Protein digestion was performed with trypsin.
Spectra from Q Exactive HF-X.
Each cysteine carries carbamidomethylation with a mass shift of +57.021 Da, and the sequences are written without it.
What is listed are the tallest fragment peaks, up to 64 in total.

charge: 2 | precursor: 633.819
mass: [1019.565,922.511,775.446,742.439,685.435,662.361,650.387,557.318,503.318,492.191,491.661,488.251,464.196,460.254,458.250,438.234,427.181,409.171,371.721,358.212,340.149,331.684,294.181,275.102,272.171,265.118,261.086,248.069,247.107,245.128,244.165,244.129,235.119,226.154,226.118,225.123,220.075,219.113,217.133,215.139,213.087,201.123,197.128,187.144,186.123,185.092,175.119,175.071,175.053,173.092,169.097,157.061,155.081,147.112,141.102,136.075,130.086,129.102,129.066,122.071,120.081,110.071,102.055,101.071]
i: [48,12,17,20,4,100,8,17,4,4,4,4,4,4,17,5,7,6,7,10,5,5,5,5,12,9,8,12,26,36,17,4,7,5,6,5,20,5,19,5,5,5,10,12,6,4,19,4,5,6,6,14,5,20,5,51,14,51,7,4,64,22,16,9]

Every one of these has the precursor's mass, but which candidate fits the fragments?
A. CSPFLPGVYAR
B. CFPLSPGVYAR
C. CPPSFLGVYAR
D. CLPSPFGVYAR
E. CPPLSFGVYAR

A, that is, CSPFLPGVYAR. The b and y ions that match come to 8 for A, 3 for B, 1 for C, 1 for D and 1 for E.

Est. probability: 0.99
What each peak is: 175.119 is y1 +R, 662.361 is y6, 331.684 is y6^2+, 775.446 is y7 +L, 922.511 is y8 +F, 1019.565 is y9 +P, 248.069 is b2 +CS, 492.191 is b4 +PF, 220.075 is a2, 464.196 is a4, 358.212 is internal-PFL, 488.251 is internal-PGVYA, 120.081 is imm. F, 136.075 is imm. Y